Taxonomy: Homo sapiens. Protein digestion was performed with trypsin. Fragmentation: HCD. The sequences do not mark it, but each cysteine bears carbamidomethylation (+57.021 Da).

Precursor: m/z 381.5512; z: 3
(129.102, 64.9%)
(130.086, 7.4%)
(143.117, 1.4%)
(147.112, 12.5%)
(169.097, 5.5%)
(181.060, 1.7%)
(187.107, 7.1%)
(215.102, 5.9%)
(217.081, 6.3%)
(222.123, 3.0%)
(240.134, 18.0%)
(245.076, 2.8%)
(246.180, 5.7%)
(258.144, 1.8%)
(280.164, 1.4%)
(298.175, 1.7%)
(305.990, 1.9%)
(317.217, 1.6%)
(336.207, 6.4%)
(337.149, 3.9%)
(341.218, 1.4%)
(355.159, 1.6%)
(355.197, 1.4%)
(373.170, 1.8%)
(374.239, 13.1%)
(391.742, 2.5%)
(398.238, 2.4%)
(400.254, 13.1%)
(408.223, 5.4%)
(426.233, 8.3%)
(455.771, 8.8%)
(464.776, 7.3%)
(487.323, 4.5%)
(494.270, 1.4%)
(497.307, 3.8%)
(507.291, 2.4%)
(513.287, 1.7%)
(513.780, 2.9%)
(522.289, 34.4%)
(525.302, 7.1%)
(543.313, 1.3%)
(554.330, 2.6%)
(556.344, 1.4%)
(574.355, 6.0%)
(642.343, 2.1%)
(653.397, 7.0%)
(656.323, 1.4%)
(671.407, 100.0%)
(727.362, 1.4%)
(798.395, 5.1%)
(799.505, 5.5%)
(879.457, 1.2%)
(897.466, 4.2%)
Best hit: VDEKPSLGAVK
Match confidence: 99%
Alternatives: -
Modified residues: none
Formula: C50H87N13O17
Theoretical neutral mass: 1141.6343 Da
Explained intensity: 89%
Protein match: Protein PRRC2B (PRRC2B, Q5JSZ5)
Position in protein: 2190-2200
Taxon: Homo sapiens
Observed mass: 1141.632 Da
Order taken from the database: none
Peak labels:
* 129.102 = y1-H2O
* 130.086 = y1-NH3
* 147.112 = y1
* 187.107 = a2
* 215.102 = b2
* 217.081 = int(DE-CO)
* 240.134 = int(EK-H2O)
* 245.076 = int(DE)
* 246.180 = y2
* 258.144 = int(EK)
* 280.164 = int(PSL-H2O)
* 298.175 = int(PSL)
* 317.217 = y3
* 336.207 = y7 2+
* 341.218 = int(LGAV)
* 355.159 = int(DEK-H2O)
* 355.197 = int(EKP)
* 373.170 = int(DEK)
* 374.239 = y4
* 391.742 = y8-NH3 2+
* 400.254 = y8 2+
* 426.233 = int(PSLGA)
* 455.771 = y9-H2O 2+
* 464.776 = y9 2+
* 487.323 = y5
* 513.287 = y10-H2O 2+
* 513.780 = y10-NH3 2+
* 522.289 = y10 2+
* 525.302 = int(PSLGAV)
* 556.344 = y6-H2O
* 574.355 = y6
* 653.397 = y7-H2O
* 656.323 = b6
* 671.407 = y7
* 799.505 = y8
* 879.457 = b9-H2O
* 897.466 = b9